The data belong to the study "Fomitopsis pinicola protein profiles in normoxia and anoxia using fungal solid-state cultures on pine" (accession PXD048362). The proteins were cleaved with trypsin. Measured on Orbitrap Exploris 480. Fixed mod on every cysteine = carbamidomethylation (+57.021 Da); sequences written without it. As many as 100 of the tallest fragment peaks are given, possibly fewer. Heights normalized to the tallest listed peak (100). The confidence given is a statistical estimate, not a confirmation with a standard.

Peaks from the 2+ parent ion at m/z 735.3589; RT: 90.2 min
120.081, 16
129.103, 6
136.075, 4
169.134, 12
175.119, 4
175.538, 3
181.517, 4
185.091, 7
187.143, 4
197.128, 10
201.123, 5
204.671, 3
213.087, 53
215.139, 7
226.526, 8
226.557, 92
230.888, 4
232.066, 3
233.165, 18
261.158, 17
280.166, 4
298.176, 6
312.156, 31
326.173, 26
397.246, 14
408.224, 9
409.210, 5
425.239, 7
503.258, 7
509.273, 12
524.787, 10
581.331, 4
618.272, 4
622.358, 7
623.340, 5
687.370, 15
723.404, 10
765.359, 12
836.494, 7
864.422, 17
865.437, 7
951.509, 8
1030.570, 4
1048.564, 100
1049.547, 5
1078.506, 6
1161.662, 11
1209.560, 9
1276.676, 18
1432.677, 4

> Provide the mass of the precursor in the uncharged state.
1468.703 Da, calculated as (m/z − 1.00728) × 2.

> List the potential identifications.
FLMDVVFDEAGAR
Assignment confidence: confident

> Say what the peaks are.
175.119 → y1
503.258 → y5
765.359 → y7
864.422 → y8
1078.506 → y10
1209.560 → y11
261.158 → b2
233.165 → a2
120.081 → Imm-F

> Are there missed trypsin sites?
None were missed.

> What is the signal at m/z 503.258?
The m/z 503.258 peak is y5, meaning the last 5 residues (EAGAR), charge 1+.

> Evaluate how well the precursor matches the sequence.
A theoretical m/z of 735.3583 puts the error at +0.8 ppm.

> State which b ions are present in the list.
b2.